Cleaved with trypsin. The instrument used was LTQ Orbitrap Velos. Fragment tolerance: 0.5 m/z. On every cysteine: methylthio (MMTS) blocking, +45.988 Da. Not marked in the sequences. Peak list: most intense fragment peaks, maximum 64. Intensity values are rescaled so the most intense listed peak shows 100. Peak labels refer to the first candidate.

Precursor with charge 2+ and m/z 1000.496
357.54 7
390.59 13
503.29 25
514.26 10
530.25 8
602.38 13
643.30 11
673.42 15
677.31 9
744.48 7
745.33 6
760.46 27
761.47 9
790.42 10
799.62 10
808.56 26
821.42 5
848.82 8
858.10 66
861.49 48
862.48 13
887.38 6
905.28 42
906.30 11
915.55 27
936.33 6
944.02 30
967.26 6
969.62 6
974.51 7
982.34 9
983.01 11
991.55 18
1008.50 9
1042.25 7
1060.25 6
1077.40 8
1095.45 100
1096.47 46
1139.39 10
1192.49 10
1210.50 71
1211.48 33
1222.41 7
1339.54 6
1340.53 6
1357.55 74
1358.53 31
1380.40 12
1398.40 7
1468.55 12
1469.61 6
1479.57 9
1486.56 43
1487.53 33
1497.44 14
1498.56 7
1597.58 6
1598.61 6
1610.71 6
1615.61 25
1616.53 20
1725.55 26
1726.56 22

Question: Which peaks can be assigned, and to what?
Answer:
y4: 503.29
y5: 602.38
y6: 673.42
y7: 760.46
y8: 861.49
y9: 1008.50
y10: 1095.45
y11: 1210.50
y12: 1357.55
y13: 1486.56
y14: 1615.61
y14^2+: 808.56
y15^2+: 858.10
y16^2+: 915.55
y17^2+: 944.02
b5: 514.26
b6: 643.30
b7: 790.42
b8: 905.28
b10: 1139.39
b13: 1398.40
b14: 1497.44
b15: 1610.71
b16: 1725.55
y10-H2O: 1077.40
y11-H2O: 1192.49
y12-H2O: 1339.54
y12-NH3: 1340.53
y13-H2O: 1468.55
y14-H2O: 1597.58
y15-H2O^2+: 848.82
b8-H2O: 887.38
b9-H2O: 974.51
b11-H2O: 1222.41
b13-H2O: 1380.40
b14-H2O: 1479.57
parent-H2O^2+: 991.55
y7 13C: 761.47
y8 13C: 862.48
b8 13C: 906.30
y10 13C: 1096.47
y11 13C: 1211.48
y12 13C: 1358.53
y13 13C: 1487.53
b14 13C: 1498.56
y14 13C: 1616.53
b16 13C: 1726.56

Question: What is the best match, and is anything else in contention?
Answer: IGDVEEFDSFTSAVIDKK
Match probability: 0.99

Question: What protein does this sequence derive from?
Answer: Multifunctional fusion protein (BEMITA_LOCUS764, A0A7S5HGP2), residues 382 to 399.